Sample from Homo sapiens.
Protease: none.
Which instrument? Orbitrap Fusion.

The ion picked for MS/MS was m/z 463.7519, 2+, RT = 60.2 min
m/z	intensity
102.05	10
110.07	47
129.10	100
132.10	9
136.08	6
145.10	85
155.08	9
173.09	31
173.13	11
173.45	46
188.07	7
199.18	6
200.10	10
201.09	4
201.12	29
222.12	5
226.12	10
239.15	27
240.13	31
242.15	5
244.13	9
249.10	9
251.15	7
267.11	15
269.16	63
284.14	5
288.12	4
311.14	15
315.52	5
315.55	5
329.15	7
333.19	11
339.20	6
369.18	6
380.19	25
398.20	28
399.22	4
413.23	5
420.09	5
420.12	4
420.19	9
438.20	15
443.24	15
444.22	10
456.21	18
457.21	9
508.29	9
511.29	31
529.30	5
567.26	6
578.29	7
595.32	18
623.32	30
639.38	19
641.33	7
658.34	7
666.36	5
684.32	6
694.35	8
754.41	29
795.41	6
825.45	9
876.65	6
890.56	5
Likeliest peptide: TADKLEHL
Chance of being right: 99%
Modified residues: none; Precursor error: +2.5 ppm; Intensity explained: 46%; Bonds covered: 7 of 7; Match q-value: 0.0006; Protein match: BLOC-2 complex member HPS5 (HPS5, Q9UPZ3); Organism: Homo sapiens; Neutral mass: 925.489 Da
Labelled peaks: 132.10 y1 | 269.16 y2 | 398.20 y3 | 511.29 y4 | 639.38 y5 | 754.41 y6 | 825.45 y7 | 413.23 y7^2+ | 173.09 b2 | 288.12 b3 | 529.30 b5 | 658.34 b6 | 795.41 b7 | 251.15 y2-H2O | 380.19 y3-H2O | 155.08 b2-H2O | 145.10 a2 | 244.13 int. DK | 249.10 int. EH-H2O | 267.11 int. EH | 508.29 int. KLEH | 102.05 immonium E | 110.07 immonium H